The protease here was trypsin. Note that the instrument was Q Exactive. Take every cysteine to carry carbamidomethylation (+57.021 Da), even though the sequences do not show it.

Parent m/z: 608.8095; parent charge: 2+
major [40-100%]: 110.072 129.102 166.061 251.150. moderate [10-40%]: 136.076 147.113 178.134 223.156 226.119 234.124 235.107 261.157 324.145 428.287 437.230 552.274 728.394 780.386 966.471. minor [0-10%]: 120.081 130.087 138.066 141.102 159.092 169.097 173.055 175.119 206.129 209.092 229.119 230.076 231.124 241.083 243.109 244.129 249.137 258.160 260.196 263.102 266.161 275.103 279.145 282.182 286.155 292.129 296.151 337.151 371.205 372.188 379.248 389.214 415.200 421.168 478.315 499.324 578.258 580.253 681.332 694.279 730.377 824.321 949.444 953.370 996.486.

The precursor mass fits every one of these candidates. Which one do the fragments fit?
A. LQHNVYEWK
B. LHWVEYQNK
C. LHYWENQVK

B, that is, LHWVEYQNK. Match counts for b and y ions: 2 for A, 9 for B and 4 for C.

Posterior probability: 99%
Peak identities: 110.072 -> immonium H; 129.102 -> y1-H2O; 130.087 -> y1-NH3; 136.076 -> immonium Y; 147.113 -> y1; 159.092 -> immonium W; 223.156 -> a2; 229.119 -> int VE; 243.109 -> int QN; 244.129 -> y2-NH3; 251.150 -> b2; 258.160 -> int WV-CO; 261.157 -> y2; 286.155 -> int WV; 292.129 -> int YQ; 296.151 -> int HW-CO; 324.145 -> int HW; 371.205 -> y3-H2O; 372.188 -> y3-NH3; 389.214 -> y3; 415.200 -> int WVE; 437.230 -> b3; 552.274 -> y4; 578.258 -> int WVEY; 681.332 -> y5; 780.386 -> y6; 949.444 -> y7-NH3; 966.471 -> y7
Probable co-eluting peptide: KHIVGMTGDGVNDAPALK (3+, m/z 608.32): 260.196 -> y2; 266.161 -> b2; 379.248 -> b3; 428.287 -> y4; 478.315 -> b4; 499.324 -> y5; 728.394 -> y7